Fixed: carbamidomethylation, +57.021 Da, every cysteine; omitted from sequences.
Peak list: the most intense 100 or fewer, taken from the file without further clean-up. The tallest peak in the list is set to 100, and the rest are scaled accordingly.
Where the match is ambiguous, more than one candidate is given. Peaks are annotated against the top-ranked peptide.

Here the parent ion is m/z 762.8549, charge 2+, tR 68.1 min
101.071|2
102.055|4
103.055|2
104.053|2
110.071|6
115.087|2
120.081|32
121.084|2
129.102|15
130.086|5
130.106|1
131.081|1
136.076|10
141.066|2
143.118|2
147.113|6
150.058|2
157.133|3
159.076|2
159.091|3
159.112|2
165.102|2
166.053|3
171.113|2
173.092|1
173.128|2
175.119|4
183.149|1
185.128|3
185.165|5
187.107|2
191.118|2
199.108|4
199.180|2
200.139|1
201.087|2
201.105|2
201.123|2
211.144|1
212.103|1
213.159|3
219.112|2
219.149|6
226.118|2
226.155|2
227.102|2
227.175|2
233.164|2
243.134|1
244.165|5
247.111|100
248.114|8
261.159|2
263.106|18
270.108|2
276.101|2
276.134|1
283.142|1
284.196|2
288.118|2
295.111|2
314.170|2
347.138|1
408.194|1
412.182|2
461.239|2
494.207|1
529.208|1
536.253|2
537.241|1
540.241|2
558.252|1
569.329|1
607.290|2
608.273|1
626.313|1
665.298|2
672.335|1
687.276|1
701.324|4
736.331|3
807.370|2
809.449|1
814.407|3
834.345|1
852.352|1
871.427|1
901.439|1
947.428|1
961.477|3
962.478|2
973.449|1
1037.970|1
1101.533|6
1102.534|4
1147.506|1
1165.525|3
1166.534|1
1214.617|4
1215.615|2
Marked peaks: 150.058 is y1 +M, 247.111 is y2 +P, 159.076 is b2 +GT, 288.118 is b3 +E, 558.252 is b7, 852.352 is b9 +M(+15.99)F, 1165.525 is b12 +LEA, 141.066 is b2-18, 270.108 is b3-18, 412.182 is b5-18, 540.241 is b7-18, 687.276 is b8-18, 834.345 is b9-18, 901.439 is b10-64, 947.428 is b10-18, 1147.506 is b12-18, 131.081 is a2, 157.133 is AI-28 internal, 173.092 is EA-28 internal, 183.149 is IP-28 internal, 185.128 is AI internal, 201.087 is EA internal, 211.144 is IP internal, 233.164 is FL-28 internal, 243.134 is LE internal, 261.159 is FL internal, 276.101 is GAM(+15.99) internal, 295.111 is M(+15.99)F internal, 314.170 is LEA internal, 347.138 is AGAM(+15.99) internal, 408.194 is M(+15.99)FL internal, 461.239 is FLEA internal, 102.055 is immonium E, 104.053 is immonium M, 120.081 is immonium F, 121.084 is immonium F M+1, 248.114 is y2 M+1, 1166.534 is b12 M+1
Rank 1: GTEAAGAM(+15.99)FLEAIPM (99%)
Chemical formula: C66H105N15O22S2 | Precursor mass error: -3.1 ppm | Share of listed intensity explained: 52% | Source protein: Alpha-1-antitrypsin (SERPINA1, P01009) | Organism: Homo sapiens | Residues whose order the peaks leave open: G1-T2, A4-A7, M8-F9, L10-A12

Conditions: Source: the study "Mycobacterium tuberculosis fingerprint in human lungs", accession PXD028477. Organisms in this study: Homo sapiens and Mycobacterium tuberculosis H37Rv. Sample conditions: material: exhaled breath condensate; extract: total protein, trypsin digest. Protease: trypsin. MS/MS acquired on Q Exactive HF-X.